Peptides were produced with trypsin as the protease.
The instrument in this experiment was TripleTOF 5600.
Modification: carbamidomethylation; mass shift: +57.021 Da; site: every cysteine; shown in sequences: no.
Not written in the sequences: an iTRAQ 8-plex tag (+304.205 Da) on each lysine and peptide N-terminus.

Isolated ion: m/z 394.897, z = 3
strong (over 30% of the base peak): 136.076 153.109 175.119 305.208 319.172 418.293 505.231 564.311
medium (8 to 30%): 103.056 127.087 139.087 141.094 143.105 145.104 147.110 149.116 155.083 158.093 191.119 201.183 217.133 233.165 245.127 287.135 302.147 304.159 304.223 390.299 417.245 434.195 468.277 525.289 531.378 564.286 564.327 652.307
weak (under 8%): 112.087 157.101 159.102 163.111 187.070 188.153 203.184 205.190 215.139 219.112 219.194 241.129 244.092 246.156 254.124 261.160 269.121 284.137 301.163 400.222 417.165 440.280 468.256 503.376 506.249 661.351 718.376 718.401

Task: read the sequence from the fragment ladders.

Given a precursor m/z of 394.897 and a charge of 3+, the neutral mass equals 1181.669 Da.

Take water plus a proton (19.018) as the start and read the y series from the C-terminus:
y1 175.119: +156.101 = R
y3 319.172: +144.053 = a gap that could be G + S
y4 434.195: +115.023 = D
y5 505.231: +71.036 = A
y6 652.307: +147.076 = F
Remaining mass between the last y ion and MH+: 530.37 = possibly L/I + L/I, after taking off the terminal +304.21

b series, N-terminal end first, starting from the mass of a proton (1.007):
b1 418.293: +417.286 = L/I with the terminal +304.21
b2 531.378: +113.085 = L/I

Sequence with mass gaps: LLFAD<144.053>R. Any L could be I.

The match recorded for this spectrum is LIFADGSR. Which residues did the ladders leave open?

- GS: calculated 144.053, observed 144.053
The whole peptide comes to 1181.671 Da, against 1181.669 measured.

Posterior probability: 99%
Peak labels:
mz,ion
175.119,y1
319.172,y3
434.195,y4
505.231,y5
652.307,y6
418.293,b1
531.378,b2
158.093,y1-NH3
245.127,y2-NH3
301.163,y3-H2O
302.147,y3-NH3
417.165,y4-NH3
390.299,a1
503.376,a2
187.070,internal AD
191.119,internal FA-CO
219.112,internal FA
233.165,internal IF-CO
244.092,internal ADG
261.160,internal IF
112.087,immonium R-NH3